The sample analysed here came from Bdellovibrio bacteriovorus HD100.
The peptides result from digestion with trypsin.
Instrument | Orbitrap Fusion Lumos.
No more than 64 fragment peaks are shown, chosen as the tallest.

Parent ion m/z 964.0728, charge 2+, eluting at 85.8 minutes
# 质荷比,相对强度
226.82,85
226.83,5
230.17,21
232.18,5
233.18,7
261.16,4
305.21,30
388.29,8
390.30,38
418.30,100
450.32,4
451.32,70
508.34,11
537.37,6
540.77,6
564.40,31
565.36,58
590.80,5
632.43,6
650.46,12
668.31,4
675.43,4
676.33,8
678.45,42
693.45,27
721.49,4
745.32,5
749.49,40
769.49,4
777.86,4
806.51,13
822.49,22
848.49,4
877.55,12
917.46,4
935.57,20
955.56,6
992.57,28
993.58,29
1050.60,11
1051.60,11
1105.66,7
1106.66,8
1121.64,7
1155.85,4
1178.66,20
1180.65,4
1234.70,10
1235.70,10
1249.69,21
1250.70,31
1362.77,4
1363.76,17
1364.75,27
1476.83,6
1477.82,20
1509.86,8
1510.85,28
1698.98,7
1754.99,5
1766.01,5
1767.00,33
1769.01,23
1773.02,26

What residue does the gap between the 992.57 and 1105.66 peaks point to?
The gap amounts to 113.09; the matching residue is leucine or isoleucine (L/I) at residue mass 113.08.

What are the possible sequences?
[+304.2071]-IFIAGADIEEIK[+304.2071] - confident, 99%

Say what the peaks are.
int FI 261.16
whole tag 305.21
a1 390.30
b1 418.30
y1 451.32
a2 537.37
y2 564.40
b2 565.36
a3 650.46
y3-H2O 675.43
b3 678.45
y3 693.45
a4 721.49
b4 749.49
b5 806.51
y4 822.49
b6 877.55
y5 935.57
prec-NH3^2+ 955.56
b7 992.57
b7 isotope 993.58
y6 1050.60
y6 isotope 1051.60
b8 1105.66
b8 isotope 1106.66
y7 1121.64
y8 1178.66
b9 1234.70
b9 isotope 1235.70
y9 1249.69
y9 isotope 1250.70
y10 1362.77
b11 1476.83
y11 1509.86

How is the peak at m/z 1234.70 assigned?
For m/z 1234.70, the assignment is b9: the first 9 residues (IFIAGADIE), charge 1+.

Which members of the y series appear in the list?
y1, y2, y3, y4, y5, y6, y7, y8, y9, y10 and y11.

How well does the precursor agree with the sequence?
By calculation the m/z is 964.0734, which means an error of -0.7 ppm.